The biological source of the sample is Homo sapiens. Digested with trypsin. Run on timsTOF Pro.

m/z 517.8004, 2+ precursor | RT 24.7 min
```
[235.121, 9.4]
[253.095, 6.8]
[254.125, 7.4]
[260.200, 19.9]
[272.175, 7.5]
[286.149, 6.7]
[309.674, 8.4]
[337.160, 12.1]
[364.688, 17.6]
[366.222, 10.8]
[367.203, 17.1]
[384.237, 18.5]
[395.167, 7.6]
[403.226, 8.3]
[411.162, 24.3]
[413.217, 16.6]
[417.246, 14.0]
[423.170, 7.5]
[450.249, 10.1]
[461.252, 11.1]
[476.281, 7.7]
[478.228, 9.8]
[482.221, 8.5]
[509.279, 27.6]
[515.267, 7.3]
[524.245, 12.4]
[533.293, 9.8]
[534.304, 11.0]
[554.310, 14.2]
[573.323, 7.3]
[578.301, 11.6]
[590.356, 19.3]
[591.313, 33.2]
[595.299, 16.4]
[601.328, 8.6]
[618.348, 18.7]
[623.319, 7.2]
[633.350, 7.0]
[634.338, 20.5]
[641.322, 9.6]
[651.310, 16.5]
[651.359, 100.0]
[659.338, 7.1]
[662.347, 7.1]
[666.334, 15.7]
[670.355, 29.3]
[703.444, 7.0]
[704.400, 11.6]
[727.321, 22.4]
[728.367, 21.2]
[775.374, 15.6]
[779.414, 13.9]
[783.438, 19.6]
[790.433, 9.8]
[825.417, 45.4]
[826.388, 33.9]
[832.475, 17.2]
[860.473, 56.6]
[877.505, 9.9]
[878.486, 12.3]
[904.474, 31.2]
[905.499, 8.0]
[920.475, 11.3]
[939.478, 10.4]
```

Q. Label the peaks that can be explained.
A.
417.246	y3
554.310	y4
651.359	y5
461.252	y7²⁺
384.237	b3
618.348	b5
309.674	b5²⁺
366.222	b6²⁺
860.473	b7
286.149	y2-H2O
633.350	y5-H2O
634.338	y5-NH3
790.433	y6-NH3
904.474	y7-NH3
367.203	b3-NH3
601.328	b5-NH3
590.356	a5
832.475	a7
509.279	parent-NH3²⁺

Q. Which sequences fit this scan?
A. INRPHLER, confident, 99%

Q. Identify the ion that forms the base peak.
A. m/z 651.359 is due to y5, that is, the last 5 residues (PHLER), charge 1+.